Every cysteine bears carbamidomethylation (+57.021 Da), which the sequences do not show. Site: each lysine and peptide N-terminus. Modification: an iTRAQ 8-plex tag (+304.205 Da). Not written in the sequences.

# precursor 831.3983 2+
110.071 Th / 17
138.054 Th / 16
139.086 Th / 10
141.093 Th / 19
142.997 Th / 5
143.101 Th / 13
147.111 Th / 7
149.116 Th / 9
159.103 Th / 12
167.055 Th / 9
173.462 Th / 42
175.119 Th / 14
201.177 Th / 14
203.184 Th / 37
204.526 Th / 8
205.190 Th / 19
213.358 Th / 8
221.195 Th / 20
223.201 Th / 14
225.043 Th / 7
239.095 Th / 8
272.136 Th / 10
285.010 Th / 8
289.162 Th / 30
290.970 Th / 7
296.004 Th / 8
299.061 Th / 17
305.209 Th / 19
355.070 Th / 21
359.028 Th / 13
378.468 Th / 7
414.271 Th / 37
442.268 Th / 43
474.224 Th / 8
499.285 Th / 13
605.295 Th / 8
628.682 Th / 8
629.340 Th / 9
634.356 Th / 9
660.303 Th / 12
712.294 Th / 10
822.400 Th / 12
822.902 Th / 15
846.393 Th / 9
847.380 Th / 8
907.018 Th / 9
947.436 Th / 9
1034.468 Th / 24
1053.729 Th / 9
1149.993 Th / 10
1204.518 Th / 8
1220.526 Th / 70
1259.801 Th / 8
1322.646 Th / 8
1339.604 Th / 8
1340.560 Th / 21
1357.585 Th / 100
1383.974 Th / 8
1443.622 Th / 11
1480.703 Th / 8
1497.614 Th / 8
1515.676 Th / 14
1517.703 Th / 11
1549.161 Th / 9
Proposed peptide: HGESTWNQENR
Estimated confidence: 99%
PTMs: only the fixed ones; Molecular formula: C62[13C]7H104N23[15N]O24; Calculated monoisotopic mass: 1660.7860 Da; Mass error: -2.4 ppm; Backbone bonds with an ion: 8 of 10; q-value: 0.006; Observed mass: 1660.782 Da; Order not shown by the fragments: N7-E9
Labelled peaks: 110.07 -> imm(H), 175.12 -> y1, 272.14 -> y2-NH3, 289.16 -> y2, 414.27 -> a1, 442.27 -> b1, 474.22 -> y7²⁺, 499.29 -> b2, 660.30 -> y5, 822.40 -> prec-H2O²⁺, 822.90 -> prec-NH3²⁺, 846.39 -> y6, 947.44 -> y7, 1034.47 -> y8, 1220.53 -> y10

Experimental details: Species sampled: Sus scrofa domesticus. Sample details: run type: fraction series; strain: Duroc x Landrace x Large White crossbred; material: longissimus dorsi skeletal muscle; multiplexed diets: control (1.31% lysine), lysine deficiency (0.83% lysine), lysine rescue, pooled reference; fraction: 14. Digestion of the proteins employed trypsin. Fragmentation was carried out by HCD, with Orbitrap Fusion as the instrument.